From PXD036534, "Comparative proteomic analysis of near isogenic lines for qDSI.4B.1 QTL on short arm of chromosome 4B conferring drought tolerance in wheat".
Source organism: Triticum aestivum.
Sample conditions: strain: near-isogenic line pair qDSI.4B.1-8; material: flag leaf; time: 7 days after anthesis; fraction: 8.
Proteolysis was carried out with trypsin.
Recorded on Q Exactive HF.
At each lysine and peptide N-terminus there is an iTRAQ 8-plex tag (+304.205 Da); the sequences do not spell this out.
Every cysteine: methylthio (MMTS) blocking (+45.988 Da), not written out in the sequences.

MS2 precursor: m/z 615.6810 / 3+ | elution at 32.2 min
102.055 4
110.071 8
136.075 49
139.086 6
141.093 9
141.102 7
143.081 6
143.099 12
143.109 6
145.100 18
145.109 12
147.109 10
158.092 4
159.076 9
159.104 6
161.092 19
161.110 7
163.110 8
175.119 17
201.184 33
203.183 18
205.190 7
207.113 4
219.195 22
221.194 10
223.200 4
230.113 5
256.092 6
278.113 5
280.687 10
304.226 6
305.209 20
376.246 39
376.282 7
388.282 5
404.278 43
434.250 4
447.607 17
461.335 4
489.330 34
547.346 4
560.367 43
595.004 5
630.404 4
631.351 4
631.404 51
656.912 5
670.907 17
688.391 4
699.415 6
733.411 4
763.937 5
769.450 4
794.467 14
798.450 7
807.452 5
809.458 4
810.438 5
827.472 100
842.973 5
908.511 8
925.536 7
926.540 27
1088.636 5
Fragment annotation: 161.092 -> y2 | 376.246 -> b1 | 489.330 -> b2 | 560.367 -> b3 | 631.404 -> b4 | 794.467 -> b5 | 908.511 -> b6 | 670.907 -> b7++ | 699.415 -> b8++ | 763.937 -> b9++ | 807.452 -> b10++ | 842.973 -> b11++ | 143.081 -> y2-H2O | 798.450 -> b10-H2O++ | 461.335 -> a2 | 230.113 -> int SAA | 733.411 -> int NKGE | 102.055 -> imm. E | 136.075 -> imm. Y | 305.209 -> cleaved tag
Candidates:
1) AIAAYNKGESAAA [secure]
Backbone bonds with an ion: 11 of 12
Neutral mass: 1844.021 Da
Specificity: one end was not made by the enzyme
Stretches of unproven order: none